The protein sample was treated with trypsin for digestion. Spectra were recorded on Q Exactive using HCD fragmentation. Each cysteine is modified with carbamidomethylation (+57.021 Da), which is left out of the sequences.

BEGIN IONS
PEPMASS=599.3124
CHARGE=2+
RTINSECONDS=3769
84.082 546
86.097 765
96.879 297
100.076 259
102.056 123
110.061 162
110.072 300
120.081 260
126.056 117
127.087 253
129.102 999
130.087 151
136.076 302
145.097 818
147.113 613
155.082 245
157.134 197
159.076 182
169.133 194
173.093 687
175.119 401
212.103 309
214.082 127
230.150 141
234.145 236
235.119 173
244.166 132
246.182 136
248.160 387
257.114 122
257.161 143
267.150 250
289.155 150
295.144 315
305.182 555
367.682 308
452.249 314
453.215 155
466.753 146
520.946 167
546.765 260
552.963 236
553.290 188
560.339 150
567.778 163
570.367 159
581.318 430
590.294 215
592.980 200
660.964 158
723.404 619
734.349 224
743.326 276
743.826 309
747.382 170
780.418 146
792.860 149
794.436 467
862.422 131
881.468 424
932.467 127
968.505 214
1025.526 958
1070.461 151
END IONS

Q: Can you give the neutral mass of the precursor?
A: Applying (m/z − 1.00728) × 2 yields 1196.610 Da.

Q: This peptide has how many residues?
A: It contains 12 residues.

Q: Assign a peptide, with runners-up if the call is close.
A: ATGSSAYTNVVK - 0.99

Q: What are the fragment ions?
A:
immonium K-NH3 84.082
y1-H2O 129.102
y1-NH3 130.087
immonium Y 136.076
a2 145.097
y1 147.113
b2-H2O 155.082
b2 173.093
b3-H2O 212.103
y2 246.182
y5 560.339
precursor-H2O++ 590.294
y6 723.404
y7 794.436
y8 881.468
y9 968.505
y10 1025.526

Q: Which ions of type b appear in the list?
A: b2.

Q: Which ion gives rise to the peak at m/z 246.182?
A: Peak at m/z 246.182, assigned y2: the last 2 residues (VK), charge 1+.

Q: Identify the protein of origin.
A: ATP-dependent DNA helicase MPH1 (MPH1, P40562), residues 214 to 225.